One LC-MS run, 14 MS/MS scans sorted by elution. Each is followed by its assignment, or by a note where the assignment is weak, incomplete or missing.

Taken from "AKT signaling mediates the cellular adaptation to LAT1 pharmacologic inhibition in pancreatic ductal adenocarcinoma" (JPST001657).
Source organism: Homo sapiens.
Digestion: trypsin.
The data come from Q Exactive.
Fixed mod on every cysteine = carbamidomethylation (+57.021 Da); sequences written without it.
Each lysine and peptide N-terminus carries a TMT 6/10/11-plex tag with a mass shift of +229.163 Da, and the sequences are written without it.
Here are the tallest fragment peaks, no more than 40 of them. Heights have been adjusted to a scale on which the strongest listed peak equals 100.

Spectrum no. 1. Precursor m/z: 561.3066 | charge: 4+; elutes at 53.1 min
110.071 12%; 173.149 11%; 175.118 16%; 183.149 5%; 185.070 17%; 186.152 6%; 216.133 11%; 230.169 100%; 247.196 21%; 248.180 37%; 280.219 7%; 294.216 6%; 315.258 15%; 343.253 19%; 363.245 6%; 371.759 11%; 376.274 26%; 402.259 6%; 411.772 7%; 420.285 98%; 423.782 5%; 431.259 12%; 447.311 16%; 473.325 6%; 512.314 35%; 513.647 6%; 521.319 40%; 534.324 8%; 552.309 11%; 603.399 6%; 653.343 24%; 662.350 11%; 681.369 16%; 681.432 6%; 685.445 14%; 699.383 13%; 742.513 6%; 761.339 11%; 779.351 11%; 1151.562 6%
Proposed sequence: KFS[+79.9663]AGGDSDPPLKR
Estimated confidence: highly likely
Not ruled out: none
Chemical formula: C88[13C]12H164N22[15N]3O30P | Precursor error: -6.9 ppm | Share of listed intensity explained: 52% | Residues whose order the peaks leave open: F2-D7, S8-D9, P11-K13
Fragment annotation:
230.169: cleaved tag
420.285: y5^2
521.319: y7^2
512.314: y7-H2O^2
653.343: b9-H3PO4^2
175.118: y1
552.309: b7-H3PO4^2
371.759: y4^2
411.772: y5-NH3^2
294.216: b1^2
363.245: y4-NH3^2
742.513: y4
402.259: b3-H3PO4^2

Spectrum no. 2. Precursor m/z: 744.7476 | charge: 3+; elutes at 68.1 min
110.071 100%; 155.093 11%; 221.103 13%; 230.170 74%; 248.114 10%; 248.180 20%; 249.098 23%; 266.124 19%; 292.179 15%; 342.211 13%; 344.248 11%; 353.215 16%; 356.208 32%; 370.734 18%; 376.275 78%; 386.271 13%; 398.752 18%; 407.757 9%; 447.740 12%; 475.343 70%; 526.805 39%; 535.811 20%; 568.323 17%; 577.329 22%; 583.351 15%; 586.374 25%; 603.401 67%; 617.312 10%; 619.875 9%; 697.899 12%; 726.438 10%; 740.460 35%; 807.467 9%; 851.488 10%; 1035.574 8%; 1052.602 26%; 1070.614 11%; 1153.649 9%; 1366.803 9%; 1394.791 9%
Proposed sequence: RQS[+79.9663]QLIDTLQHQVK
Estimated confidence: almost certain
Not ruled out: none
Chemical formula: C88[13C]8H165N26[15N]2O30P | Precursor error: +0.7 ppm | Share of listed intensity explained: 74% | Residues whose order the peaks leave open: Q2-Q10
Fragment annotation:
110.071: H immonium
376.275: y1
230.170: cleaved tag
475.343: y2
603.401: y3
526.805: b7-H3PO4^2
740.460: y4
356.208: b4-H3PO4^2
1052.602: b7-H3PO4
586.374: y3-NH3
577.329: b8-H3PO4^2
266.124: internal-QH
370.734: y4^2
583.351: b3-H3PO4
292.179: b3-H3PO4^2
386.271: b1
697.899: b10-H3PO4^2
617.312: b8-H2O^2
851.488: y5-NH3
1153.649: b8-H3PO4
1394.791: b10-H3PO4

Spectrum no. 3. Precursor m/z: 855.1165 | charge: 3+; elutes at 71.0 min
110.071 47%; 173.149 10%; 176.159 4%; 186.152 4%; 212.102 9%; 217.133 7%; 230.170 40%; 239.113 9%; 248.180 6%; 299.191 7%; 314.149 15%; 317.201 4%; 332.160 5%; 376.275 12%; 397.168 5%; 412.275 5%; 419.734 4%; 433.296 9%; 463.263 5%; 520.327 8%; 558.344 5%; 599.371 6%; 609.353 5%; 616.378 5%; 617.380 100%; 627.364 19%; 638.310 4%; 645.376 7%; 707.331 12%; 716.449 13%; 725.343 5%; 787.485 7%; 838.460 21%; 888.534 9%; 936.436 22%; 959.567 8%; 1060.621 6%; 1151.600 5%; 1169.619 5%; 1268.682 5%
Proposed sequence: S[+79.9663]IGASPNPFSVHTATAVPSGK
Estimated confidence: more likely than not
Not ruled out: SIGAS[+79.9663]PNPFSVHTATAVPSGK, less likely
The peaks do not settle the modification site.
Fragment annotation (top candidate):
617.380: y4
110.071: H immonium
230.170: cleaved tag
936.436: b7
838.460: b7-H3PO4
627.364: b5-H3PO4
314.149: internal-PFS-H2O
716.449: y5
707.331: b5-H2O
376.275: y1
433.296: y2
212.102: internal-PN
239.113: internal-HT
888.534: y7
959.567: y8
520.327: y3
787.485: y6
1060.621: y9
599.371: y4-H2O
332.160: internal-PFS
725.343: b5
1268.682: b11-H3PO4
1169.619: b10-H3PO4
412.275: b2-H3PO4
397.168: b1
638.310: b4

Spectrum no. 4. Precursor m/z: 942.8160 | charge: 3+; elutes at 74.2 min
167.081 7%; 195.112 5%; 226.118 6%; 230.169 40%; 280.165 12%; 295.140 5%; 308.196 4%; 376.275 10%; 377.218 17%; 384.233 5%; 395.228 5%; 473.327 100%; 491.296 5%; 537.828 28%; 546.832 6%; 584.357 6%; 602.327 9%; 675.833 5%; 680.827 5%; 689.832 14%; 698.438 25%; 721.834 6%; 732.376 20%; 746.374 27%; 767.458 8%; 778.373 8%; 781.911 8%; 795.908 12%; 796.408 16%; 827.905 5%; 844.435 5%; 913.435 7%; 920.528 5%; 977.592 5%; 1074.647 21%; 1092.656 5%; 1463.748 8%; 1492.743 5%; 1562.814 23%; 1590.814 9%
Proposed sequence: M[+15.9949]ESMNRPYTSLVPPLS[+79.9663]PQPK
Estimated confidence: about even
Not ruled out: MESM[+15.9949]NRPYTSLVPPLS[+79.9663]PQPK, less likely
The peaks do not settle the modification site.
Fragment annotation (top candidate):
473.327: y2
230.169: cleaved tag
537.828: y8-H3PO4^2
698.438: y4
1074.647: y8-H3PO4
376.275: y1
1590.814: b12-CH4SO
778.373: b11^2
767.458: y5-H3PO4
721.834: b10^2
226.118: internal-PQ
584.357: y3-NH3
977.592: y7-H3PO4
384.233: y5-H3PO4^2
827.905: b12^2
195.112: internal-PP
308.196: internal-PPL

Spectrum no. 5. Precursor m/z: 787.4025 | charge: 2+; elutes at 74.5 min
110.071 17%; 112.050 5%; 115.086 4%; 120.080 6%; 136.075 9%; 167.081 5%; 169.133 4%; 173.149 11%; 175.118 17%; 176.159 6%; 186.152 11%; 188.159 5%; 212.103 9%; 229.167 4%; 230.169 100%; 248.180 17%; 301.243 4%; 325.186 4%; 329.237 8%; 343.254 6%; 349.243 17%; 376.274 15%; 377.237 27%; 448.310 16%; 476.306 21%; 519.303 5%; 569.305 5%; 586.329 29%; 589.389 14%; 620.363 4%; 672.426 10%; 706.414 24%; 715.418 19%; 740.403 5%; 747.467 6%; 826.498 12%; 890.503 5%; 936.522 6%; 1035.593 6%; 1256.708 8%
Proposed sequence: FVLM[+15.9949]AT[+79.9663]PNLSR
Estimated confidence: almost certain
Not ruled out: none
Chemical formula: C64[13C]4H114N16[15N]O21PS | Precursor error: -2.1 ppm | Share of listed intensity explained: 55% | Residues whose order the peaks leave open: M4-T6, P7-S10
Fragment annotation:
230.169: cleaved tag
586.329: y5
377.237: b1
476.306: b2
175.118: y1
349.243: a1
448.310: a2
589.389: b3
672.426: b4-CH4SO
120.080: F immonium
740.403: y7-H3PO4
569.305: y5-NH3
890.503: b6-H3PO4
325.186: internal-PNL

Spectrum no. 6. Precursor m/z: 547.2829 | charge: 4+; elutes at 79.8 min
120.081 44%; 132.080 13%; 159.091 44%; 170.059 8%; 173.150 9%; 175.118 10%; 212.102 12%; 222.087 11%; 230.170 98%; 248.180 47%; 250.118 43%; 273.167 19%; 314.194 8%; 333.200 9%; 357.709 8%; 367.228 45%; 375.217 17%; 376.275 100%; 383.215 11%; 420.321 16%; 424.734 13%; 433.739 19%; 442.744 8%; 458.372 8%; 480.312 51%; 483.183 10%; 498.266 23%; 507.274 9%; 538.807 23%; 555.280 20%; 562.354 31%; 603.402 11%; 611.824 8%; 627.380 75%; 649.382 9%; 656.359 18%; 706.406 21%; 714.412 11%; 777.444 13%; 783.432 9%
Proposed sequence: HLFSS[+79.9663]TENLAAGSWK
Estimated confidence: more likely than not
Not ruled out: HLFSST[+79.9663]ENLAAGSWK, less likely
The peaks do not settle the modification site.
Fragment annotation (top candidate):
376.275: y1
230.170: cleaved tag
627.380: b3
480.312: b2
367.228: b1
120.081: F immonium
159.091: W immonium
562.354: y2
706.406: y4
273.167: y2-NH3^2
777.444: y5
714.412: b4
649.382: y3
783.432: b5-H3PO4
357.709: b4^2
314.194: b3^2
442.744: b6-H3PO4^2

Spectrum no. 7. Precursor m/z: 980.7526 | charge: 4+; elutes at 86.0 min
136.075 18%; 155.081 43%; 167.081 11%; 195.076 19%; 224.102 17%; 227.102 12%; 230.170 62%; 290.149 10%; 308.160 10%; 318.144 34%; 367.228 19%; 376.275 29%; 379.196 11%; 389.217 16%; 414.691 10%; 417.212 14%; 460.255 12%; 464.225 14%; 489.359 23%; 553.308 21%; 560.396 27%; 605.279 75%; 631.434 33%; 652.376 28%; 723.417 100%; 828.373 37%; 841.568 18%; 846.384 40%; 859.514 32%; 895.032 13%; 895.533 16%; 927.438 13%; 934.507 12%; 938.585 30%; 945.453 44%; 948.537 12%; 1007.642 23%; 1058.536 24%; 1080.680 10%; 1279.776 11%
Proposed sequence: MEDPGSVLSTACGT[+79.9663]PGYVAPEVLAQKPYSK
Estimated confidence: about even
Not ruled out: MEDPGSVLS[+79.9663]TACGTPGYVAPEVLAQKPYSK, less likely; MEDPGSVLST[+79.9663]ACGTPGYVAPEVLAQKPYSK, less likely; MEDPGSVLSTACGTPGY[+79.9663]VAPEVLAQKPYSK, less likely
The peaks do not settle the modification site.
Fragment annotation (top candidate):
723.417: y4
605.279: b3
230.170: cleaved tag
945.453: b7
155.081: internal-PG
846.384: b6
828.373: b6-H2O
318.144: internal-PGY
859.514: y11^2
376.275: y1
1058.536: b8
136.075: Y immonium
895.533: y12^2+i
417.212: internal-PGYV
895.032: y12^2
927.438: b7-H2O
227.102: internal-PE
1279.776: y7
1080.680: y5

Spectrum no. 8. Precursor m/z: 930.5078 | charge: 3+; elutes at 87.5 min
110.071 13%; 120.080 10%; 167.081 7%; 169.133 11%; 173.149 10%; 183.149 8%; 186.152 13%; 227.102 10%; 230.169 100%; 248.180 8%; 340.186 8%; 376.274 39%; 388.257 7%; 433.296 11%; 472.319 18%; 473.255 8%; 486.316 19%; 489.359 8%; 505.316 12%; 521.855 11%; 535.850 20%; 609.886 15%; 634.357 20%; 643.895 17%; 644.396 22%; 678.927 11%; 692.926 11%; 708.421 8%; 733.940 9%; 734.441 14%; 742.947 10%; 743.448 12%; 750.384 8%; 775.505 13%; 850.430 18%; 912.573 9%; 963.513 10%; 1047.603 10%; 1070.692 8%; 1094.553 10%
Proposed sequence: STKPVVFS[+79.9663]PTLMLTDEEK
Estimated confidence: almost certain
Not ruled out: none
Chemical formula: C114[13C]12H209N23[15N]3O39PS | Precursor error: +2.6 ppm | Share of listed intensity explained: 61% | Residues whose order the peaks leave open: S1-K3, P4-V5, F7-L11, T14-D15
Fragment annotation:
230.169: cleaved tag
376.274: y1
644.396: b8-H3PO4^2+i
535.850: b6^2
634.357: y3
486.316: b5^2
850.430: y5
643.895: b8-H3PO4^2
775.505: b3
743.448: b10-H3PO4^2+i
505.316: y2
1094.553: y7
120.080: F immonium
742.947: b10-H3PO4^2
963.513: y6
1070.692: b6
473.255: y6-H2O^2
388.257: b3^2

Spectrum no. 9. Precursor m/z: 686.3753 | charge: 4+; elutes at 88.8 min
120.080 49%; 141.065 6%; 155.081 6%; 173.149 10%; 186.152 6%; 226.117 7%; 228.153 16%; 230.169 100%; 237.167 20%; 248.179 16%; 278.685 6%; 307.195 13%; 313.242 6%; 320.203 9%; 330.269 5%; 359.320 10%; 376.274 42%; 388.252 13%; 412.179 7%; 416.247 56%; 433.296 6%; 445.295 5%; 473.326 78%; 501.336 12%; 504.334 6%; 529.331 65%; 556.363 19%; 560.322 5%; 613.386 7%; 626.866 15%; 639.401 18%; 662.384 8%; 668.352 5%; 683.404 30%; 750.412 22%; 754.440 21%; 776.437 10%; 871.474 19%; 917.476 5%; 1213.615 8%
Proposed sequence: WIPGAADDSKLEVFTT[+79.9663]PK
Estimated confidence: almost certain
Not ruled out: none
Chemical formula: C115[13C]12H200N24[15N]3O37P | Precursor error: +2.6 ppm | Share of listed intensity explained: 76% | Residues whose order the peaks leave open: P3-G4, A6-K10, L11-E12, V13-T16
Fragment annotation:
230.169: cleaved tag
473.326: y2
529.331: b2
416.247: b1
120.080: F immonium
376.274: y1
683.404: b4
750.412: b10^2
754.440: b5
237.167: y2^2
556.363: y3-H3PO4
871.474: b12^2
388.252: a1
501.336: a2
226.117: internal-PGA
412.179: internal-PGAAD
155.081: internal-PG
278.685: y3-H3PO4^2
560.322: internal-DSK
445.295: internal-SK

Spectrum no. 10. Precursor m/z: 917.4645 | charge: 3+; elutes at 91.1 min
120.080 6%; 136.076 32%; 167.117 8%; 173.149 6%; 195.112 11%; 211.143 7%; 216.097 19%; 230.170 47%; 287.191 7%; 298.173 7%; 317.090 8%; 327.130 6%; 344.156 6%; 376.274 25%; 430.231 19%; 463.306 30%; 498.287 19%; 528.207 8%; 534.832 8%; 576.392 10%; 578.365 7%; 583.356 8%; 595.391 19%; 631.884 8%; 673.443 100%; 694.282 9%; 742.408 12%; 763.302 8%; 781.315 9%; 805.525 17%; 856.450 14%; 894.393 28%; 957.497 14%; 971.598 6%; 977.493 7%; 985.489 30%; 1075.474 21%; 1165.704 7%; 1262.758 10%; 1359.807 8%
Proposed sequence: MS[+79.9663]PSSLYSQQVLCSSIPLSK
Estimated confidence: highly likely
Not ruled out: none
Chemical formula: C111[13C]8H199N26[15N]2O39PS2 | Precursor error: -4.4 ppm | Share of listed intensity explained: 61% | Residues whose order the peaks leave open: M1-S2, P3-Y7, S8-I16
Fragment annotation:
673.443: y4
230.170: cleaved tag
136.076: Y immonium
463.306: y2
894.393: b6-H2O
376.274: y1
1075.474: b7
216.097: internal-SQ
430.231: b2-H3PO4
576.392: y3
694.282: b4-H2O
781.315: b5-H2O
528.207: b2
211.143: internal-IP
977.493: b7-H3PO4
298.173: internal-SIP
344.156: internal-SQQ

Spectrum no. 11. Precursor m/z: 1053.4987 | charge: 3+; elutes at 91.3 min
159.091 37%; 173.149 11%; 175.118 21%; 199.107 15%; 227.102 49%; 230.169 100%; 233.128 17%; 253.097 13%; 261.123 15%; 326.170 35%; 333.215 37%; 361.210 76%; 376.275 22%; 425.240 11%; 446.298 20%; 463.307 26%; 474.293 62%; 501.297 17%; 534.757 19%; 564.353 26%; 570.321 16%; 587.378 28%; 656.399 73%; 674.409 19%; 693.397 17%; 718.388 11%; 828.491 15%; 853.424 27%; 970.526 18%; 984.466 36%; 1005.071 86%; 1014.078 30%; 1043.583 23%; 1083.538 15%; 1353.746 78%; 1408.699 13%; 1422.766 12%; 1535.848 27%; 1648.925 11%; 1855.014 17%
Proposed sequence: RDSFIGT[+79.9663]PYWM[+15.9949]APEVVMCETSK
Estimated confidence: about even
Not ruled out: RDSFIGTPY[+79.9663]WM[+15.9949]APEVVMCETSK, less likely
The peaks do not settle the modification site.
Fragment annotation (top candidate):
230.169: cleaved tag
159.091: W immonium
984.466: y6
326.170: internal-PEV
853.424: y5
463.307: y2
564.353: y3
376.275: y1
534.757: b7-H2O^2
693.397: y4
501.297: b2
570.321: b3-H2O
1083.538: y7
1408.699: y10
425.240: internal-PEVV

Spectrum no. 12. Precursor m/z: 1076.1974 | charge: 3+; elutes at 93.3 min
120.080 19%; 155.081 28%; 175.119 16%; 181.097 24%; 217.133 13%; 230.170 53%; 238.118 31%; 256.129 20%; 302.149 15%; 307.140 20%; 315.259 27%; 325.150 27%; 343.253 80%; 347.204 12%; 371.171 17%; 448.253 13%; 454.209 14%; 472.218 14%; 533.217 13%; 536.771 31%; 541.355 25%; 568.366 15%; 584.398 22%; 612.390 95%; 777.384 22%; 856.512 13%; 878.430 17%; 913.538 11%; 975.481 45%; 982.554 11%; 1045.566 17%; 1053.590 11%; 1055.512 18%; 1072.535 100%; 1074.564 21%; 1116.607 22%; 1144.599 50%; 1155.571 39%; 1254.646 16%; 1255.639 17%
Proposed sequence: LPTAPFGCAPGTSFLQVT[+79.9663]PPTSQNTTAR
Estimated confidence: almost certain
Not ruled out: none
Chemical formula: C136[13C]4H222N36[15N]O46PS | Precursor error: -0.9 ppm | Share of listed intensity explained: 81% | Residues whose order the peaks leave open: P2-T3, P5-F6, C8-A9, P10-T18, S22-N24, T26-A27
Fragment annotation:
1072.535: y10
612.390: b4
343.253: b1
230.170: cleaved tag
1144.599: b9
975.481: y9
1155.571: y11-H3PO4
536.771: y10^2
238.118: internal-PGT-H2O
155.081: internal-PG
315.259: a1
541.355: b3
584.398: a4
777.384: y7
1116.607: a9
256.129: internal-PGT
120.080: F immonium
1055.512: y10-NH3
878.430: y8
1255.639: y12-H3PO4+i
1254.646: y12-H3PO4
175.119: y1
302.149: internal-PFG
448.253: y4
533.217: internal-PFGCA
856.512: b6
347.204: y3
913.538: b7

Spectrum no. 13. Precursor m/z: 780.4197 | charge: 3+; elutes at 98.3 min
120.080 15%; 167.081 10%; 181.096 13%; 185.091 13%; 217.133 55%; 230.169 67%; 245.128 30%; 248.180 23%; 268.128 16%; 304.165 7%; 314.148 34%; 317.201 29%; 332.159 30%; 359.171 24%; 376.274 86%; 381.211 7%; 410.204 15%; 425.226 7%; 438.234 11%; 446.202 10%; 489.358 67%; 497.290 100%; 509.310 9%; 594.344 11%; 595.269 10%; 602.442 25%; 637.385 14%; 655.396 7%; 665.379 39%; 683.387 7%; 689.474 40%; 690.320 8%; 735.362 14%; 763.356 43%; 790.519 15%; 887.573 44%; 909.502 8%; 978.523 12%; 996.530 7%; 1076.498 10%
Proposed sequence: SPT[+79.9663]PAPFSPFNPTSLIK
Estimated confidence: almost certain
Not ruled out: none
Chemical formula: C101[13C]8H170N21[15N]2O31P | Precursor error: -0.3 ppm | Share of listed intensity explained: 85% | Residues whose order the peaks leave open: P2-T3, P4-A5, P6-N11
Fragment annotation:
497.290: b3-H3PO4
376.274: y1
230.169: cleaved tag
489.358: y2
217.133: internal-PF-CO
887.573: y6
763.356: b5
689.474: y4
665.379: b5-H3PO4
314.148: internal-PFS-H2O
245.128: internal-PF
332.159: internal-PFS
317.201: b1
602.442: y3
359.171: internal-PFN
120.080: F immonium
790.519: y5
735.362: a5
185.091: internal-SP
594.344: b4-H3PO4
446.202: internal-SPFN
1076.498: b8-H2O
595.269: b3
167.081: internal-SP-H2O
909.502: b7-H3PO4
690.320: internal-PFSPFN
996.530: b8-H3PO4

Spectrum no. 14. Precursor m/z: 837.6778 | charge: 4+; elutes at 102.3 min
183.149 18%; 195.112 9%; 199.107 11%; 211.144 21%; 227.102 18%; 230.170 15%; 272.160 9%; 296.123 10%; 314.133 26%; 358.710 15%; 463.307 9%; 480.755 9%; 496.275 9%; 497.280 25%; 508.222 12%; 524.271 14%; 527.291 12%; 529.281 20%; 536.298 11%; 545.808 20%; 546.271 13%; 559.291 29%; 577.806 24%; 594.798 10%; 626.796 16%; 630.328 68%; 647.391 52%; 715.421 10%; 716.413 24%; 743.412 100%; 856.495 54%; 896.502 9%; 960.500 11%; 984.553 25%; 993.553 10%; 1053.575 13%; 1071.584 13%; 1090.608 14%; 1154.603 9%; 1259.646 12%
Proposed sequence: EAEALLQSMGLTPESPIVPPPM[+15.9949]S[+79.9663]PSSK
Estimated confidence: almost certain
Not ruled out: none
Chemical formula: C138[13C]8H242N31[15N]2O49PS2 | Precursor error: -0.8 ppm | Share of listed intensity explained: 83% | Residues whose order the peaks leave open: E1-E3, M9-G10, L11-V18, P19-S23, P24-S25, S26-K27
Fragment annotation:
743.412: b5
630.328: b4
856.495: b6
647.391: y4
559.291: b3
314.133: internal-PES
984.553: b7
716.413: y5-H3PO4
577.806: y9-H3PO4^2
211.144: internal-PI
529.281: y8-H3PO4^2
227.102: internal-PE
183.149: internal-PI-CO
626.796: y9^2
230.170: cleaved tag
358.710: y5-H3PO4^2
524.271: internal-PESPI
1071.584: b8
1053.575: b8-H2O
1259.646: b10
960.500: y7-H3PO4
199.107: internal-TP
296.123: internal-PES-H2O
715.421: a5
594.798: y9-CH4SO^2
480.755: y7-H3PO4^2
463.307: y2
272.160: internal-GLT
195.112: internal-PP
1154.603: y9-H3PO4